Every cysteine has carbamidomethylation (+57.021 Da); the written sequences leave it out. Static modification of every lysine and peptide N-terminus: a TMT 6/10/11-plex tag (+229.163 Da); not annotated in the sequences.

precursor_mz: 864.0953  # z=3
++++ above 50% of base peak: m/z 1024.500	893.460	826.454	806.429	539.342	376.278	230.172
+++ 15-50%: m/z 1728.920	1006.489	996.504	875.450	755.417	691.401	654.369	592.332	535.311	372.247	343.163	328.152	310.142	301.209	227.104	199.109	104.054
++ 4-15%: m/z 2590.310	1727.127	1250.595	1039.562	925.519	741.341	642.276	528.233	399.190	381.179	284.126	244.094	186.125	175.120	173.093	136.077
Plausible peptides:
1) AAYGVDSMPETAENVATDYK (99%)
Calculated mass: 2589.2674 Da | Explained intensity: 93% | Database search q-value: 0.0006 | Protein: Beta-ketoadipyl-CoA thiolase (pcaF, Q0K4S3) | Residues: 156-175 | Species: Cupriavidus necator | Neutral mass: 2589.264 Da
Peak identities: 104.054 (M immonium), 136.077 (Y immonium), 173.093 (int TA), 199.109 (int PE-CO), 227.104 (int PE), 230.172 (tag ion), 244.094 (int EN), 301.209 (b1), 310.142 (int PET-H2O), 328.152 (int PET), 343.163 (int ENV), 372.247 (b2), 376.278 (y1), 399.190 (int PETA), 528.233 (int PETAE), 535.311 (b3), 539.342 (y2), 592.332 (b4), 642.276 (int PETAEN), 654.369 (y3), 691.401 (b5), 755.417 (y4), 806.429 (b6), 826.454 (y5), 875.450 (b7-H2O), 893.460 (b7), 925.519 (y6), 996.504 (a8), 1006.489 (b8-H2O), 1024.500 (b8), 1039.562 (y7), 1250.595 (b10)

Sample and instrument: The biological material was derived from Cupriavidus necator H16. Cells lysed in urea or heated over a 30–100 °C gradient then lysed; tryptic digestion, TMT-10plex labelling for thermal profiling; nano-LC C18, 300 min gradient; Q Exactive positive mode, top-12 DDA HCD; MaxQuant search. The sample: strain: H16; material: cells. Digestion protease: trypsin. Instrument | Q Exactive. Fragments with a clear isotope pattern were recalculated as singly charged ions.